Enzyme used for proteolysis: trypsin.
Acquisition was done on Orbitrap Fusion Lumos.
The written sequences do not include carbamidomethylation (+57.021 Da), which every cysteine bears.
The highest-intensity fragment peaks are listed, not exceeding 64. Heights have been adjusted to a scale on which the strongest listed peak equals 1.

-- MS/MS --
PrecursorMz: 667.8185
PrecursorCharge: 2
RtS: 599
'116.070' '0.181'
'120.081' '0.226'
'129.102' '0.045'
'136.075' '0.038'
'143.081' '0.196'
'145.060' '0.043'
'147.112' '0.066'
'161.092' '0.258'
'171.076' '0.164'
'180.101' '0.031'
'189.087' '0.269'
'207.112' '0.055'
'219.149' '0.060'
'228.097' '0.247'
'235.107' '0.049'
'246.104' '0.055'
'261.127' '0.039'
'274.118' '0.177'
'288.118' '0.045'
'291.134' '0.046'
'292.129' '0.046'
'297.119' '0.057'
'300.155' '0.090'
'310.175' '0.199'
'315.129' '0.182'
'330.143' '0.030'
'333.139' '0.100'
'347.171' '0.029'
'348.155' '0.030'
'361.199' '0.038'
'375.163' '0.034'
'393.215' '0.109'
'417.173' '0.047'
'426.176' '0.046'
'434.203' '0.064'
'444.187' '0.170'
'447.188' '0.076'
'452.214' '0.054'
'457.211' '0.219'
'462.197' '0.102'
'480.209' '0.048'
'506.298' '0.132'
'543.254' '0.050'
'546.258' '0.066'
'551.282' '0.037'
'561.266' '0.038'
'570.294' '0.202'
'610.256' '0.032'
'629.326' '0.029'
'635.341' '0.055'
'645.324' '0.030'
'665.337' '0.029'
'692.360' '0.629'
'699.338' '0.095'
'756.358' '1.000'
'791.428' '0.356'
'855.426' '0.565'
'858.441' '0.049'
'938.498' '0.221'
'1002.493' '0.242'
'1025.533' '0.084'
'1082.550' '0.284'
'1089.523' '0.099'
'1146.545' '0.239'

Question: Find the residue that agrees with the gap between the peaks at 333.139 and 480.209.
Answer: Gap 147.070: phenylalanine (F), residue mass 147.068.

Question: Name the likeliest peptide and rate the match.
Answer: STGSFVGELM(ox)YK (confidence 99%)

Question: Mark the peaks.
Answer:
120.081 immonium F
129.102 y1-H2O
136.075 immonium Y
145.060 int. GS
147.112 y1
161.092 a2
171.076 b2-H2O
189.087 b2
207.112 int. SF-CO
228.097 b3-H2O
235.107 int. SF
261.127 int. LM(ox)
274.118 int. GSF-H2O
292.129 int. GSF
300.155 int. GEL
310.175 y2
315.129 b4-H2O
333.139 b4
393.215 y3-CH4SO
447.188 int. GELM(ox)
452.214 a5
457.211 y3
462.197 b5-H2O
480.209 b5
506.298 y4-CH4SO
561.266 b6-H2O
570.294 y4
635.341 y5-CH4SO
692.360 y6-CH4SO
699.338 y5
756.358 y6
791.428 y7-CH4SO
855.426 y7
938.498 y8-CH4SO
1002.493 y8
1025.533 y9-CH4SO
1082.550 y10-CH4SO
1089.523 y9
1146.545 y10